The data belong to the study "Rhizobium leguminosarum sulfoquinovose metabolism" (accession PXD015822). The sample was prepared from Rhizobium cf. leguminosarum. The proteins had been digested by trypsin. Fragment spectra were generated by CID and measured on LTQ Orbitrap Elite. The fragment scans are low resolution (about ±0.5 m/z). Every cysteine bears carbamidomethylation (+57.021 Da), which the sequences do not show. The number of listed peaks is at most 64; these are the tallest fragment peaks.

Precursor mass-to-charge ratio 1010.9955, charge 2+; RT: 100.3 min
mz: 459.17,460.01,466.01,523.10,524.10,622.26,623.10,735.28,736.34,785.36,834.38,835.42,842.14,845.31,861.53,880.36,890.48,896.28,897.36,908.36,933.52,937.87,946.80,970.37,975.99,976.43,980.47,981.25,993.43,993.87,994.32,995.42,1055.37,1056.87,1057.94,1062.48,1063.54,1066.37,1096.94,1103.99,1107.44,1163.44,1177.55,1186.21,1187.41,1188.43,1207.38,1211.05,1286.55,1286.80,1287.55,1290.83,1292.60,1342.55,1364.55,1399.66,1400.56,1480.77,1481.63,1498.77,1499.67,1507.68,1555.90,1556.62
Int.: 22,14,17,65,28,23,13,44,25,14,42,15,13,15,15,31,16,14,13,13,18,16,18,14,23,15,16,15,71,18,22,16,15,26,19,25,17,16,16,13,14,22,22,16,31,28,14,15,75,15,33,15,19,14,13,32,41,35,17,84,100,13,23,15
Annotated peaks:
| m/z | ion |
|---|---|
| 1498.77 | b15 |
| 1286.55 | b13 |
| 523.10 | y5 |
| 735.28 | y7 |
| 834.38 | y8 |
| 1480.77 | b15-H2O |
| 1399.66 | b14 |
| 1187.41 | b12 |
| 524.10 | y5 isotope |
| 1188.43 | b12 isotope |
| 736.34 | y7 isotope |
| 1062.48 | y10 |
| 622.26 | y6 |
| 1177.55 | y11 |
| 933.52 | y9 |
| 1481.63 | b15-H2O isotope |
| 466.01 | y4 |
| 1063.54 | y10 isotope |
| 835.42 | y8 isotope |
Putative peptide: DAGVTASEIDEVVLVGGM[Oxidation]SR (prob. 0.90)
Molecular formula: C83H141N23O33S; Monoisotopic mass: 2019.9783 Da; Precursor error: -0.9 ppm; Backbone bonds with an ion: 8 of 19; Precursor neutral mass: 2019.976 Da; Order taken from the database: D1-I9, G17-R20